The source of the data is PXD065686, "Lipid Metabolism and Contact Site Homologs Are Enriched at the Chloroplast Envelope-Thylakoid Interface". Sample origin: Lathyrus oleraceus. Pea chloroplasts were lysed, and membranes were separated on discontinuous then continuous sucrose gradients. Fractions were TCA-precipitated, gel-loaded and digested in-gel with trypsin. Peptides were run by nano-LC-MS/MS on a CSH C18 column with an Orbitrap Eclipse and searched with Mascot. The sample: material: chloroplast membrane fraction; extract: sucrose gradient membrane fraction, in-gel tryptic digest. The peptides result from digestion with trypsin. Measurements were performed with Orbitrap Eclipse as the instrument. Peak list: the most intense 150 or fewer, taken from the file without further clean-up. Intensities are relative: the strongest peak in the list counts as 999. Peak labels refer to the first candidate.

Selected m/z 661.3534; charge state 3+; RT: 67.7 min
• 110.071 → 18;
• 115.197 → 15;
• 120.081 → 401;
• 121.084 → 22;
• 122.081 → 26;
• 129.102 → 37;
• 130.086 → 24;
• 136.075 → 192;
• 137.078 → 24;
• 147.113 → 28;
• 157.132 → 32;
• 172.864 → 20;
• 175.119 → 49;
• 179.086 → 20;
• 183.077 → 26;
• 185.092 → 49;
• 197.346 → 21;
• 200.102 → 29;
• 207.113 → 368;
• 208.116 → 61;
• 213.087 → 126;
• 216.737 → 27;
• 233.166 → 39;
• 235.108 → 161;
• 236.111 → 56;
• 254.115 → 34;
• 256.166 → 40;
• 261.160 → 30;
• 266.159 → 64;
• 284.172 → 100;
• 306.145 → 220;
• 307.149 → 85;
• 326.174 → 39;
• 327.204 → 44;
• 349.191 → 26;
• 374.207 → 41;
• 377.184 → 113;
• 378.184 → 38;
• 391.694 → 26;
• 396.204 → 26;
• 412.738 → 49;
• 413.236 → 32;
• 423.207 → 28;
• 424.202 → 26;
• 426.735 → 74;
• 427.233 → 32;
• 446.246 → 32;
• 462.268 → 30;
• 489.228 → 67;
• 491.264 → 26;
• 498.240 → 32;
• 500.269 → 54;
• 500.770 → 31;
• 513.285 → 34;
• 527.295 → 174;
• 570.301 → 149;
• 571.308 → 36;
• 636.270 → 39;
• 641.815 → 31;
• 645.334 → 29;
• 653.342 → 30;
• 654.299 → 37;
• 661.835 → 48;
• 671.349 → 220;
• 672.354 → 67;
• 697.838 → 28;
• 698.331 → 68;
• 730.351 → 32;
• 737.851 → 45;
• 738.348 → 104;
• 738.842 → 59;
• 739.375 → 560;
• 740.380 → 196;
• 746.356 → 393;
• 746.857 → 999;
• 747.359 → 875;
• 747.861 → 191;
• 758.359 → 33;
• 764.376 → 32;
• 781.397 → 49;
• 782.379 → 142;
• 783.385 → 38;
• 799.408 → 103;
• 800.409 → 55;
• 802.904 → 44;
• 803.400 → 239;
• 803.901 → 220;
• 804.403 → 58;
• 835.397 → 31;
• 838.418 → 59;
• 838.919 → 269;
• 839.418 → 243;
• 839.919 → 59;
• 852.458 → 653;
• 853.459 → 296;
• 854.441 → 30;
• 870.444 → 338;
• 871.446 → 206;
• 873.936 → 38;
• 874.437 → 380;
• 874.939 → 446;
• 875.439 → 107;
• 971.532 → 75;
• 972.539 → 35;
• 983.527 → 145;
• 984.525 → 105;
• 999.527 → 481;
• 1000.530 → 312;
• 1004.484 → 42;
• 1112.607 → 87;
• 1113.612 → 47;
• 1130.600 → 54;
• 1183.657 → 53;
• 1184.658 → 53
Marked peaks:
147.113	y1
284.172	y2
513.285	y5
570.301	y6
671.349	y7
799.408	y8
870.444	y9
983.527	y10
1130.600	y11
527.295	b5
739.375	b7
852.458	b8
426.735	b8^2
999.527	b9
500.269	b9^2
1112.607	b10
1183.657	b11
129.102	y1-H2O
130.086	y1-NH3
653.342	y7-H2O
781.397	y8-H2O
782.379	y8-NH3
391.694	y8-NH3^2
396.204	b4-H2O
491.264	b9-H2O^2
971.532	a9
185.092	int(PD-CO)
200.102	int(AQ)
213.087	int(PD)
233.166	int(IF-CO)
261.160	int(IF)
326.174	int(LPD)
110.071	imm(H)
120.081	imm(F)
121.084	imm(F) iso1
427.233	b8^2 iso1
500.770	b9^2 iso1
571.308	y6 iso1
672.354	y7 iso1
740.380	b7 iso1
783.385	y8-NH3 iso1
800.409	y8 iso1
853.459	b8 iso1
871.446	y9 iso1
972.539	a9 iso1
984.525	y10 iso1
1000.530	b9 iso1
1113.612	b10 iso1
1184.658	b11 iso1
Likeliest peptide: RGEALPDIFLAQTGTGAHK, probability 99%
Mods: none; Molecular formula: C87H140N26O27; Mass error: +0.1 ppm; Bond coverage: 11 of 18; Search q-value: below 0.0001; Protein's organism: Pisum sativum; Observed mass: 1981.038 Da; Order not fixed by the main ion series: R1-L5, P6-D7, T15-A17